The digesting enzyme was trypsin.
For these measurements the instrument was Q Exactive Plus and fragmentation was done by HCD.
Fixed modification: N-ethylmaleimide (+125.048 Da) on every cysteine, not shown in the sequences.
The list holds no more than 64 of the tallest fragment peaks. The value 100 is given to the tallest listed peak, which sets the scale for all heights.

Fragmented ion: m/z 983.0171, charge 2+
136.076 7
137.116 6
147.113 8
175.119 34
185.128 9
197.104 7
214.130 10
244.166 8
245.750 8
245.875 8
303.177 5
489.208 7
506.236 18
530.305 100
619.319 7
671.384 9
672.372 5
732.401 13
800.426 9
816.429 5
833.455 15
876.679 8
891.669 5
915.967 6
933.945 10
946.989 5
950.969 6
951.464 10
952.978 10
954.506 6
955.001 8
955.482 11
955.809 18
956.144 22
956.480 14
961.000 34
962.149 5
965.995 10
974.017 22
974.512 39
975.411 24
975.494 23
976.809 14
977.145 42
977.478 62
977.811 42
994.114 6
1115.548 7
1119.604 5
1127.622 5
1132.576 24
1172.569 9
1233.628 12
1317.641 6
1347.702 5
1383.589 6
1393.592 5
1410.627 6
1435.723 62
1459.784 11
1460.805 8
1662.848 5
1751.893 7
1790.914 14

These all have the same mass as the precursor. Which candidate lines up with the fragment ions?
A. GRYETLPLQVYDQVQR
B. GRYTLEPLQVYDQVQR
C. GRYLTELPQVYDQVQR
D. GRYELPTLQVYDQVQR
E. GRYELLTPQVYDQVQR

GRYELLTPQVYDQVQR, listed as E.

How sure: 0.99
What each peak is:
175.119	y1 +R
303.177	y2 +Q
530.305	y4 +QV
1132.576	y9
1233.628	y10 +T
1459.784	y12 +LL
1751.893	y14 +YE
954.506	y15^2 +R
214.130	b2 +GR
506.236	b4 +YE
619.319	b5 +L
732.401	b6 +L
833.455	b7 +T
1435.723	b12
1662.848	b14 +QV
1790.914	b15 +Q
1115.548	y9-NH3
197.104	b2-NH3
489.208	b4-NH3
816.429	b7-NH3
974.017	precursor-H2O^2
136.076	Y immonium
955.001	y15^2 iso1
974.512	precursor-H2O^2 iso1